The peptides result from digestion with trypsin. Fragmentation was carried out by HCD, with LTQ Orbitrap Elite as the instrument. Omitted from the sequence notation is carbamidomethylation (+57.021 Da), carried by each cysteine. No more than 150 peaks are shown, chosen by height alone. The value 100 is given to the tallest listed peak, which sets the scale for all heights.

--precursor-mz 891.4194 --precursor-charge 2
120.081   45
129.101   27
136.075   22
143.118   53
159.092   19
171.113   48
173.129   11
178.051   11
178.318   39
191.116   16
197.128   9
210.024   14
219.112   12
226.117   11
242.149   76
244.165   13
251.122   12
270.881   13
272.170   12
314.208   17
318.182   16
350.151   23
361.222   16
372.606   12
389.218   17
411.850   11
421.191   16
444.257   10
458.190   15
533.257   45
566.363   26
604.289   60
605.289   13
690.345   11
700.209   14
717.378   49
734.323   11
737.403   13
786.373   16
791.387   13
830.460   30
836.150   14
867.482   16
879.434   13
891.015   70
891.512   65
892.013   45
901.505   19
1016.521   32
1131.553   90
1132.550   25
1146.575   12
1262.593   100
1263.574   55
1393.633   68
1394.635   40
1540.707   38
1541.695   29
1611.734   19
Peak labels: 533.257 is y5 | 604.289 is y6 +A | 717.378 is y7 +L | 830.460 is y8 +L | 901.505 is y9 +A | 1016.521 is y10 +D | 1131.553 is y11 +D | 1262.593 is y12 +M | 1393.633 is y13 +M | 1540.707 is y14 +F | 1611.734 is y15 +A | 171.113 is b2 +AV | 242.149 is b3 +A | 389.218 is b4 +F | 129.101 is y1-H2O | 143.118 is a2 | 361.222 is a4 | 191.116 is int AF-CO | 219.112 is int AF | 318.182 is int VAF | 350.151 is int AFM | 120.081 is F immonium | 605.289 is y6 M+1 | 1132.550 is y11 M+1 | 1394.635 is y13 M+1
Sequence: AVAFMMDDALLAGEEAK
Probability: 0.99
PTMs: none
Calculated mass: 1780.8376 Da
Precursor mass error: -7.5 ppm
Intensity explained: 59%
Measured neutral mass: 1780.824 Da
Order not fixed by the main ion series: A1-V2, G13-K17